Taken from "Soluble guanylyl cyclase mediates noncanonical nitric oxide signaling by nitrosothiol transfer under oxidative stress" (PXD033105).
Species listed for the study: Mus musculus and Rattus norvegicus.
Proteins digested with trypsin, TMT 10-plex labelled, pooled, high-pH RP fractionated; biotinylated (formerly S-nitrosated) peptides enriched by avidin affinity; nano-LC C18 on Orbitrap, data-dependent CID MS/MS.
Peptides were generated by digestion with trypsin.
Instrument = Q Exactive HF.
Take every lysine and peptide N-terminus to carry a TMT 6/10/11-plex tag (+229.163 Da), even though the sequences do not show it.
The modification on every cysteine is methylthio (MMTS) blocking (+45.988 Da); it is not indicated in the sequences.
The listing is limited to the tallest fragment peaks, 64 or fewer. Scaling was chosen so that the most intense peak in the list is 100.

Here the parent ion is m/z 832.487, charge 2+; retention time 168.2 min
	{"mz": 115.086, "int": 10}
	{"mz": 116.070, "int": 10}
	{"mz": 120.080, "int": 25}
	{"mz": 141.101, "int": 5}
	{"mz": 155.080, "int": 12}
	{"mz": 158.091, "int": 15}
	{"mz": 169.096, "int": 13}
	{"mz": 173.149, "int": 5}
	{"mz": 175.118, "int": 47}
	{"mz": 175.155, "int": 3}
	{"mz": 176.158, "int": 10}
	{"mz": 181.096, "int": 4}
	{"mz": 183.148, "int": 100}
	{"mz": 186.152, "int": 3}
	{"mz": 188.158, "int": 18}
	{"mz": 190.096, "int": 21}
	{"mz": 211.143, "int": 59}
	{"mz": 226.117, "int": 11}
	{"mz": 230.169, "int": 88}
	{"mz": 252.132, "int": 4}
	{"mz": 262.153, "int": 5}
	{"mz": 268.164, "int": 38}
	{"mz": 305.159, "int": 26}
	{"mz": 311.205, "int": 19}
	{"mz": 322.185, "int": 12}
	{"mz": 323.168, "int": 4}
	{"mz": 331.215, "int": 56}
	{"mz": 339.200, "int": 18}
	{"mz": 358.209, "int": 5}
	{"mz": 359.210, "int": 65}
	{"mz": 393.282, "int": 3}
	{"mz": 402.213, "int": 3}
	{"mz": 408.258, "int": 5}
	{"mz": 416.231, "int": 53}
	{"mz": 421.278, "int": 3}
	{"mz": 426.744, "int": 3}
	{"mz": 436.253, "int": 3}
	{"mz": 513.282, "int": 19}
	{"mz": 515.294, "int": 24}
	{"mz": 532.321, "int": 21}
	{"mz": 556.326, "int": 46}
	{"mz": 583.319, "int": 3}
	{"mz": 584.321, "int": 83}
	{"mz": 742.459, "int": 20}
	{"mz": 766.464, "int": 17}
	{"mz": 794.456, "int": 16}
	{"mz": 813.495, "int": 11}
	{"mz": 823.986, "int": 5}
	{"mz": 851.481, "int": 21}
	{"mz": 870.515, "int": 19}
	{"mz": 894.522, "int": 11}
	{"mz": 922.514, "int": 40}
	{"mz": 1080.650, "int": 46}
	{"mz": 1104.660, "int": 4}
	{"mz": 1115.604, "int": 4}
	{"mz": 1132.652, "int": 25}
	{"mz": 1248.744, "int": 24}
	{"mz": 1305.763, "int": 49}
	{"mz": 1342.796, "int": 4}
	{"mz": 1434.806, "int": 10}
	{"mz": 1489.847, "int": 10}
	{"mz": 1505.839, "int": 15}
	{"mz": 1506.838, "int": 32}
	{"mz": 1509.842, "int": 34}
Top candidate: EGPAPLGAPLPIFR
Chance of being right: 99%
Mods: only the fixed ones
Formula: C76[13C]4H127N18[15N]O19
Monoisotopic mass: 1662.9660 Da
Backbone bonds with an ion: 10 of 13
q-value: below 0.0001
Precursor neutral mass: 1662.959 Da
Stretches of unproven order: P5-L6, P9-L10, P11-I12
Ions assigned: 120.080 is Imm-F, 141.101 is internal-PA-CO, 155.080 is internal-GP, 158.091 is y(1)-NH3, 169.096 is internal-PA, 175.118 is y(1), 183.148 is internal-PL-CO, 211.143 is internal-PL, 226.117 is internal-GPA, 230.169 is cleaved tag, 268.164 is internal-PLG, 305.159 is y(2)-NH3, 322.185 is y(2), 323.168 is internal-GPAP, 331.215 is a(1), 339.200 is internal-APLG, 358.209 is internal-PIF, 359.210 is b(1), 416.231 is b(2), 421.278 is internal-PLPI, 436.253 is internal-PAPLG, 513.282 is b(3), 515.294 is y(4)-NH3, 532.321 is y(4), 556.326 is a(4), 584.321 is b(4), 742.459 is y(6), 766.464 is a(6), 794.456 is b(6), 813.495 is y(7), 851.481 is b(7), 870.515 is y(8), 894.522 is a(8), 922.514 is b(8), 1080.650 is y(10), 1104.660 is a(10), 1132.652 is b(10), 1248.744 is y(12), 1305.763 is y(13), 1342.796 is b(12), 1489.847 is b(13)